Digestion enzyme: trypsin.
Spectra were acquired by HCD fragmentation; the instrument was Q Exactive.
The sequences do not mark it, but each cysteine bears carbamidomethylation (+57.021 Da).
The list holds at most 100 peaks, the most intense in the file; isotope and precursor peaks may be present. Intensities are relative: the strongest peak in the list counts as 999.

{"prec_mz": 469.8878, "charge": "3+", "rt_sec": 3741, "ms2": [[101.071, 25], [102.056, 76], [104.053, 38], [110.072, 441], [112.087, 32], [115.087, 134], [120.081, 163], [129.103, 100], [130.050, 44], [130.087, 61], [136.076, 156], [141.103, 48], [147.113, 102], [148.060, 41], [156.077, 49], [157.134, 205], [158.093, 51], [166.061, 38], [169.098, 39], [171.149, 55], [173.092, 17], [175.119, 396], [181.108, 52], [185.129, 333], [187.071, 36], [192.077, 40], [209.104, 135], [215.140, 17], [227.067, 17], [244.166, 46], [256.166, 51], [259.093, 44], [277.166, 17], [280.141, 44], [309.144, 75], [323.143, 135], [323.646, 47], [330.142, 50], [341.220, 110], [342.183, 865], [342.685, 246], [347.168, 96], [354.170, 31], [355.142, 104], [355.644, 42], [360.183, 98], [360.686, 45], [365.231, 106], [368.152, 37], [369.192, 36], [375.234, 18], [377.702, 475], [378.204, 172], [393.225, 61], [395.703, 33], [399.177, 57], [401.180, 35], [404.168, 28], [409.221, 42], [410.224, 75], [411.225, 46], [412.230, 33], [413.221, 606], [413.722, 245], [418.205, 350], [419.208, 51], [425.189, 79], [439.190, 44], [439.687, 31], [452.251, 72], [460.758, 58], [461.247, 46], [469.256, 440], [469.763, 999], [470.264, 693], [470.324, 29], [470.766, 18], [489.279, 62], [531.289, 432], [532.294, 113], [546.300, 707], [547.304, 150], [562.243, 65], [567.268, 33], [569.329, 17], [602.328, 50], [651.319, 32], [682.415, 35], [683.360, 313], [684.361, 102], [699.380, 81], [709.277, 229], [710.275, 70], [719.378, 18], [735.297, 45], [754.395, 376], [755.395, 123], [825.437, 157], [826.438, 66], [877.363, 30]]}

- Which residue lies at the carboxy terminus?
  Arginine (R)

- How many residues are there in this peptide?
  Length: 12 residues.

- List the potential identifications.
  FNHYM(ox)PAIAGDR
Probability correct: 0.99

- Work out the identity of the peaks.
  - 104.053: Imm-M
- 110.072: Imm-H
- 112.087: Imm-R-NH3
- 120.081: Imm-F
- 136.076: Imm-Y
- 158.093: y1-NH3
- 175.119: y1
- 256.166: internal-AIA
- 330.142: y3-NH3
- 347.168: y3
- 355.142: b5(2+)
- 355.644: b5(2+) 13C
- 399.177: b3
- 401.180: y4-NH3
- 418.205: y4
- 419.208: y4 13C
- 439.190: b7(2+)
- 439.687: b7(2+) 13C
- 531.289: y5
- 532.294: y5 13C
- 562.243: b4
- 602.328: y6
- 699.380: y7
- 709.277: b5
- 710.275: b5 13C
- 877.363: b7